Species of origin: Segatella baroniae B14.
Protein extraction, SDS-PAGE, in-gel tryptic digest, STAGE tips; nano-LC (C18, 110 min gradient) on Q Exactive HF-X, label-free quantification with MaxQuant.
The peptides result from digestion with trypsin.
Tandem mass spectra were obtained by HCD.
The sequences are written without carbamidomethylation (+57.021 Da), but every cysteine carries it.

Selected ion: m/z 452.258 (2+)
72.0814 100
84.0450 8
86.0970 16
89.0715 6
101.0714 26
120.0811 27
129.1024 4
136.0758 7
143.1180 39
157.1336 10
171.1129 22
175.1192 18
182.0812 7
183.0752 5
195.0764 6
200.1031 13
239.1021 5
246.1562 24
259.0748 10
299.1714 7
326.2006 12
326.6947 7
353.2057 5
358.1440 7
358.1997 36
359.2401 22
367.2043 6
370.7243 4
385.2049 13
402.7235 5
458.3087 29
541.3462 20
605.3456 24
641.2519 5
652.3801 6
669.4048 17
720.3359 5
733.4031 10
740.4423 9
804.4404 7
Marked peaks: {"y1": 175.1192, "y2": 246.1562, "y3": 359.2401, "y4": 458.3087, "y5": 605.3456, "y6": 733.4031, "y6(2+)": 367.2043, "y7": 804.4404, "y7(2+)": 402.7235, "b2": 171.1129, "b3": 299.1714, "y5-64": 541.3462, "y6-64": 669.4048, "y7-64": 740.4423, "y7-64(2+)": 370.7243, "a2": 143.1180, "internal-AQ": 200.1031, "imm. V": 72.0814, "imm. Q-17": 84.0450, "imm. L/I": 86.0970, "imm. Q": 101.0714}
Ranked matches:
1. VAQM[+15.9949]VIAR (firm, 99%)
Mods: oxidation on M4
Formula: C38H70N12O11S
Theoretical neutral mass: 902.5008 Da
Intensity explained: 70%
Protein match: Deoxyuridine 5'-triphosphate nucleotidohydrolase (dut, D8DU86)
Position in protein: 110-117
Organism: Segatella baroniae
Precursor neutral mass: 902.501 Da